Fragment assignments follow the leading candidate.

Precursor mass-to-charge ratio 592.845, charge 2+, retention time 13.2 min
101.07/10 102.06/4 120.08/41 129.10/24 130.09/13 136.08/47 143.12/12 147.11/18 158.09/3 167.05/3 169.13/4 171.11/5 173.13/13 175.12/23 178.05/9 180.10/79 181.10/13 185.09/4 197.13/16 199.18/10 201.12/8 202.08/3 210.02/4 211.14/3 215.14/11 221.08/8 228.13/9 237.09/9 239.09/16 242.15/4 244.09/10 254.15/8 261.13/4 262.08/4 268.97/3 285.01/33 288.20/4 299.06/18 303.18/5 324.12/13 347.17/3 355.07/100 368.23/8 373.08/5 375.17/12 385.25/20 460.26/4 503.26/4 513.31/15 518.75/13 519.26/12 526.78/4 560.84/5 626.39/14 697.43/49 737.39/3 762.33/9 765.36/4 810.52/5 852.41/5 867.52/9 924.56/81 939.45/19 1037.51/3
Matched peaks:
175.12 y1
288.20 y2
385.25 y3
513.31 y4
626.39 y5
697.43 y6
810.52 y7
924.56 y9
261.13 b2
375.17 b4
158.09 y1-NH3
368.23 y3-NH3
197.13 b2-CH4SO
254.15 b3-CH4SO
347.17 a4
560.84 precursor-CH4SO(2+)
228.13 GGI internal
242.15 GIA internal
262.08 M[Oxidation]GG internal
101.07 Imm-Q
First choice: LM[Oxidation]GGIAIQPLR
Estimated probability: 99%
Mods: oxidation on M2
Molecular formula: C52H93N15O14S
Protein: phosphoglycerate mutase (2,3-diphosphoglycerate-dependent) (DDB_G0280831, Q86HD1)

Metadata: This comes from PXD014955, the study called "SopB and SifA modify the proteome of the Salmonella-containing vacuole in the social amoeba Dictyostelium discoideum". Species listed for the study: Dictyostelium discoideum and Salmonella enterica subsp. enterica serovar Typhimurium str. 14028S. Conditions of this sample: fraction: gel slice 4. Cleaved with trypsin. Setup: Q Exactive, HCD.